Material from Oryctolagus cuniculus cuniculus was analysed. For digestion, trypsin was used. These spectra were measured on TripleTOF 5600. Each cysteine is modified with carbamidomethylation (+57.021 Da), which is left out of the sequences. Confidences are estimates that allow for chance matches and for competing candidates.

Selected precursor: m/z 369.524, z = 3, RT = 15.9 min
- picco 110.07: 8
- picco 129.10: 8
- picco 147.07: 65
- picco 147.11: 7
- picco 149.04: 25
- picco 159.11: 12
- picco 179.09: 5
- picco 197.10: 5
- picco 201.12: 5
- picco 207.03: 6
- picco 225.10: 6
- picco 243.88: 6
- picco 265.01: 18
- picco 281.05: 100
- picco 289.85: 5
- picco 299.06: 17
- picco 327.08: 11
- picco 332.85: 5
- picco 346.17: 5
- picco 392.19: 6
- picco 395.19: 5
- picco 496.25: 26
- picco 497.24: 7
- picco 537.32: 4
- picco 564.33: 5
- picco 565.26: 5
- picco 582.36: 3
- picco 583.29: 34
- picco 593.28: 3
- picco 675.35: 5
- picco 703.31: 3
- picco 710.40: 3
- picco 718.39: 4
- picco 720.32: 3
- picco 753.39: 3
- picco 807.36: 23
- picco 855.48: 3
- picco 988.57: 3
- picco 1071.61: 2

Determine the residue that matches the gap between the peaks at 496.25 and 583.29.
The distance between the peaks is 87.04, which fits the residue mass of serine (S), 87.03.

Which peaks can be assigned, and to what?
496.25 y4, 583.29 y5 +S, 807.36 y7 +SH, 497.24 y9++ +SV, 201.12 b2 +IS, 392.19 y3-NH3, 703.31 y6-NH3, 395.19 y7-H2O++, 110.07 immonium H

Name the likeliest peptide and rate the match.
ISVSHSSSFR - 0.98

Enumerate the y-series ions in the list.
y4, y5, y7 and y9.

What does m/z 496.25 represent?
The ion y4 accounts for m/z 496.25: the last 4 residues (SSFR), charge 1+.

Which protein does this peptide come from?
IF rod domain-containing protein (KRT18, G1U758), residues 47 to 56 (not unique: other genes encoding it, 1).

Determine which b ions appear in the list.
b2.